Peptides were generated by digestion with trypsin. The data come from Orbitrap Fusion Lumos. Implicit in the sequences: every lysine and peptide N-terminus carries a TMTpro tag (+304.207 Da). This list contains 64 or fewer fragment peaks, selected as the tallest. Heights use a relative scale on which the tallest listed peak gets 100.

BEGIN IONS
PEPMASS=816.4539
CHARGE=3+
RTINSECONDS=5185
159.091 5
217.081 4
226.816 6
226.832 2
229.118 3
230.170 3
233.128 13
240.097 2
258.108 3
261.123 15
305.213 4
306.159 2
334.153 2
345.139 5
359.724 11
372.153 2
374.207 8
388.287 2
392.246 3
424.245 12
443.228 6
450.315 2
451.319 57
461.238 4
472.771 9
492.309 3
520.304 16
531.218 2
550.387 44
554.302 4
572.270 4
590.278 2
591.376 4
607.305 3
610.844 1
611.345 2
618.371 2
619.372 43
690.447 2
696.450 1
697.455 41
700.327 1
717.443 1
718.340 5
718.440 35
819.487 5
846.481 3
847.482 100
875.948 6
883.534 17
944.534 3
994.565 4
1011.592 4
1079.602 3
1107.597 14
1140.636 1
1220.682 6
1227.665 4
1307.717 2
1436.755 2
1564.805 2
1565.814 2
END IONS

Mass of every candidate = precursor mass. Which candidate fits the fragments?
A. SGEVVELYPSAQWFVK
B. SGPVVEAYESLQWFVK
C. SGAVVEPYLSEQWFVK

The answer is C.

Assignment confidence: 99%
Peak annotations: 451.319 is y1, 550.387 is y2, 697.455 is y3, 883.534 is y4, 1011.592 is y5, 1140.636 is y6, 1227.665 is y7, 392.246 is b1, 520.304 is b3, 619.372 is b4, 718.440 is b5, 847.482 is b6, 944.534 is b7, 1107.597 is b8, 1220.682 is b9, 1307.717 is b10, 1436.755 is b11, 1564.805 is b12, 994.565 is y5-NH3, 492.309 is a3, 591.376 is a4, 690.447 is a5, 819.487 is a6, 1079.602 is a8, 217.081 is internal-SE, 229.118 is internal-VE, 233.128 is internal-PY-CO, 240.097 is internal-EQ-H2O, 258.108 is internal-EQ, 261.123 is internal-PY, 306.159 is internal-WF-CO, 334.153 is internal-WF, 345.139 is internal-SEQ, 374.207 is internal-PYL, 461.238 is internal-PYLS, 531.218 is internal-SEQW, 590.278 is internal-PYLSE, 718.340 is internal-PYLSEQ, 159.091 is imm W, 305.213 is tag ion, 1565.814 is b12+i